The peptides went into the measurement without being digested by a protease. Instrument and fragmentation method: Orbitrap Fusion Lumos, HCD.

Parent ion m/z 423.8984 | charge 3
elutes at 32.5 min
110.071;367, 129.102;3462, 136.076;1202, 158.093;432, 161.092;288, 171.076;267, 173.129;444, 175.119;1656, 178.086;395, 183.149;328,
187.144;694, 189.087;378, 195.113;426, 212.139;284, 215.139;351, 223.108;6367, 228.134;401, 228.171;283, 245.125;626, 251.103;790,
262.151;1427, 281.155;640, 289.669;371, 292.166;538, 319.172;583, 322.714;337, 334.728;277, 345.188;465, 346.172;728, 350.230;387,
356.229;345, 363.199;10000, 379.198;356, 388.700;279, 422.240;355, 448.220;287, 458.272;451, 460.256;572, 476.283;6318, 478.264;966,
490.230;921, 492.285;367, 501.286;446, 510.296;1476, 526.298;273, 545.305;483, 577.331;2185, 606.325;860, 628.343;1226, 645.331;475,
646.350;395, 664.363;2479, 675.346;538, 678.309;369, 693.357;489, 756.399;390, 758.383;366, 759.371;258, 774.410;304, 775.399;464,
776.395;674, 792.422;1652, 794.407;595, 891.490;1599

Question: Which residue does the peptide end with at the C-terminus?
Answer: Arginine, written R.

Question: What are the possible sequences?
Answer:
- SYKVQSTITSR - 0.99

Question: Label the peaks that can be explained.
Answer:
m/z 136.076: imm. Y
m/z 158.093: y1-NH3
m/z 161.092: internal-ST-CO
m/z 171.076: internal-ST-H2O
m/z 175.119: y1
m/z 187.144: internal-TI-CO
m/z 189.087: internal-ST
m/z 215.139: internal-TI
m/z 223.108: a2
m/z 228.134: internal-VQ
m/z 228.171: internal-KV
m/z 245.125: y2-NH3
m/z 251.103: b2
m/z 262.151: y2
m/z 292.166: internal-YK
m/z 345.188: y3-H2O
m/z 346.172: y3-NH3
m/z 356.229: internal-KVQ
m/z 363.199: y3
m/z 379.198: b3
m/z 388.700: b7-H2O(2+)
m/z 458.272: y4-H2O
m/z 460.256: b4-H2O
m/z 476.283: y4
m/z 478.264: b4
m/z 501.286: y9-H2O(2+)
m/z 510.296: y9(2+)
m/z 577.331: y5
m/z 606.325: b5
m/z 646.350: y6-H2O
m/z 664.363: y6
m/z 675.346: b6-H2O
m/z 693.357: b6
m/z 774.410: y7-H2O
m/z 775.399: y7-NH3
m/z 776.395: b7-H2O
m/z 792.422: y7
m/z 794.407: b7
m/z 891.490: y8